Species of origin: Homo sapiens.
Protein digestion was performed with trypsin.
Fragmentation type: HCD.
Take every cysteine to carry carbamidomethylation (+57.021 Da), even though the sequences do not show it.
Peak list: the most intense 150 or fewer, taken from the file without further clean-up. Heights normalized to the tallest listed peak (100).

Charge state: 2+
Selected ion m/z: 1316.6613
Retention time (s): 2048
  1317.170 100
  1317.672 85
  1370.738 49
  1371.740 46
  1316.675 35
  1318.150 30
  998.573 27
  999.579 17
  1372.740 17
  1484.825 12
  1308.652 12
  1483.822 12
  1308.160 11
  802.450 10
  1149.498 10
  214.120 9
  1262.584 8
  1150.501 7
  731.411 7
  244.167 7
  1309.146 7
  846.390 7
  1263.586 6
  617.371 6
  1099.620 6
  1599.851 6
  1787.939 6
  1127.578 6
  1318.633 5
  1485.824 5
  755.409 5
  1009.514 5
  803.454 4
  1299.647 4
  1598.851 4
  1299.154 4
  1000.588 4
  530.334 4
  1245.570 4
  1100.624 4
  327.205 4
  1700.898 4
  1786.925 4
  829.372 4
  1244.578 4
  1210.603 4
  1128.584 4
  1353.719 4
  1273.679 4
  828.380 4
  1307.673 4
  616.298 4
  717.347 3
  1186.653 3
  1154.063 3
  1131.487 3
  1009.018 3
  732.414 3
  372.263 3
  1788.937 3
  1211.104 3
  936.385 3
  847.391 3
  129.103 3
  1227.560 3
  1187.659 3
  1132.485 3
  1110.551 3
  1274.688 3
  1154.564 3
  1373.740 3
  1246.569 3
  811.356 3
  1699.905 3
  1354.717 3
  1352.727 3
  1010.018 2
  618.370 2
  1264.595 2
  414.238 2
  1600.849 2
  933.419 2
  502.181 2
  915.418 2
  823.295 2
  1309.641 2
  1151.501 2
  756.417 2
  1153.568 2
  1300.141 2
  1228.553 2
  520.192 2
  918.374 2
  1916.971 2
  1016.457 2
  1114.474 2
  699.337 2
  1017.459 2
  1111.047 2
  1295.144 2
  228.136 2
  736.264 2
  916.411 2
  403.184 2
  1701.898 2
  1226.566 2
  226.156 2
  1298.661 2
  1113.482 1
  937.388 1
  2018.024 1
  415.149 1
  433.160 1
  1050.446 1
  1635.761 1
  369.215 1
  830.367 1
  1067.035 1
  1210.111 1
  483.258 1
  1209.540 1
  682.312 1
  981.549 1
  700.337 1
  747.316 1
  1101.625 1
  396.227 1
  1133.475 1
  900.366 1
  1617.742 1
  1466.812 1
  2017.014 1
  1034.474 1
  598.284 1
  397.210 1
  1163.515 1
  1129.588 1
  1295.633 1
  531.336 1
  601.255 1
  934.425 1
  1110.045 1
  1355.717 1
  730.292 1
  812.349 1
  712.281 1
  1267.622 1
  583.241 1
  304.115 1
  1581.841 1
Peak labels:
y14+	1370.74
y14+ M+1	1371.74
y10+	998.57
y10+ M+1	999.58
y14+ M+2	1372.74
y15+ M+1	1484.83
precursor-NH3++ M+1	1308.65
y15+	1483.82
precursor-NH3++	1308.16
y8+	802.45
b11+	1149.50
b2+	214.12
b12+	1262.58
b11+ M+1	1150.50
y7+	731.41
y2+	244.17
precursor-NH3++ M+2	1309.15
b8+	846.39
b12+ M+1	1263.59
y6+	617.37
y11+	1099.62
y16+ M+1	1599.85
y18+ M+1	1787.94
y15+ M+2	1485.82
y20++ M+1	1009.51
y8+ M+1	803.45
y16+	1598.85
y10+ M+2	1000.59
y5+	530.33
b12-NH3+	1245.57
y11+ M+1	1100.62
b3+	327.21
y17+ M+1	1700.90
y18+	1786.93
b8-NH3+	829.37
b12-H2O+	1244.58
y14-NH3+	1353.72
y13+	1273.68
b8-H2O+	828.38
b6+	616.30
b7+	717.35
y12+	1186.65
y23++ M+1	1154.06
b11-H2O+	1131.49
y20++	1009.02
y7+ M+1	732.41
y3+	372.26
y18+ M+2	1788.94
b8+ M+1	847.39
y1-H2O+	129.10
y12+ M+1	1187.66
b11-H2O+ M+1	1132.49
y22++ M+1	1110.55
y13+ M+1	1274.69
y23++ M+2	1154.56
y14+ M+3	1373.74
b12-NH3+ M+1	1246.57
y17+	1699.91
y14-NH3+ M+1	1354.72
y14-H2O+	1352.73
y20++ M+2	1010.02
y6+ M+1	618.37
b12+ M+2	1264.60
b4+	414.24
y16+ M+2	1600.85
b9+	933.42
b9-H2O+	915.42
precursor-NH3++ M+3	1309.64
b11+ M+2	1151.50
y23++	1153.57
b10-H2O+	1016.46
b7-H2O+	699.34
b10-H2O+ M+1	1017.46
y22++ M+2	1111.05
int. NL	228.14
int. LSSD	403.18
y17+ M+2	1701.90
y2-H2O+	226.16
y20+ M+1	2018.02
int. SDTE	433.16
int. TPVA	369.22
y24++	1210.11
b5-H2O+	483.26
y10-NH3+	981.55
b7-H2O+ M+1	700.34
y11+ M+2	1101.63
b4-H2O+	396.23
y15-NH3+	1466.81
y20+	2017.01
b10+	1034.47
b6-H2O+	598.28
b4-NH3+	397.21
y5+ M+1	531.34
b9+ M+1	934.43
y22++	1110.05
y14-NH3+ M+2	1355.72
int. SDT	304.12
y16-NH3+	1581.84
Match: VNLSSDTESTDLPSSTPVANSGTKPK - 99%
Formula: C109H182N30O45
Backbone bonds with an ion: 20 of 25
Organism: Homo sapiens
Measured neutral mass: 2631.308 Da
Order not fixed by the main ion series: V1-N2, S5-D6, P17-V18, G22-T23, P25-K26